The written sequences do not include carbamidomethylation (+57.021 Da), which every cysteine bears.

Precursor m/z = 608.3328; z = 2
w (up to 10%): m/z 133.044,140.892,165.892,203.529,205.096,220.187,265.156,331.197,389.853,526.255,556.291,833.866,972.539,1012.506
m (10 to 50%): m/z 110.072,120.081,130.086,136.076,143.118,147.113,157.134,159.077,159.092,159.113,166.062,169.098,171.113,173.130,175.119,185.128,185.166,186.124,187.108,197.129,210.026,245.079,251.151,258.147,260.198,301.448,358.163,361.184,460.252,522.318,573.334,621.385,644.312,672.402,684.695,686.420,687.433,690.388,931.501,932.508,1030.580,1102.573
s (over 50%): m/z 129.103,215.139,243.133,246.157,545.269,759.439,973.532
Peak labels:
y(1): 175.119
a(2): 215.139
b(2): 243.133
y(2): 246.157
b(3): 358.163
y(3): 361.184
y(4): 460.252
b(5)-H2O: 526.255
y(5): 573.334
y(6): 672.402
y(7): 759.439
y(9): 973.532
y(10): 1102.573
Top candidate: IEDVSVLVN[Deamidated]AR
Confidence: 99%
Runners-up: nothing close
Mods: deamidation on N9
Elemental formula: C52H90N14O19
Precursor error: +0.3 ppm
Intensity explained: 35%
Bond coverage: 10 of 10
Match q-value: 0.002
Source protein: Venom phosphodiesterase CdcPDE (LOC100536156, A0AC58HZM9)
Location: 448-458
Organism: Danio rerio
Observed mass: 1214.651 Da
Order taken from the database: none

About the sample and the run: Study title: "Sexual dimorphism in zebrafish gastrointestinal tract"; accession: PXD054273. Species sampled: Danio rerio. Conditions of this sample: material: gastrointestinal tract. Digest: trypsin. Mass spectrometer: Q Exactive HF. Fragmentation method: HCD.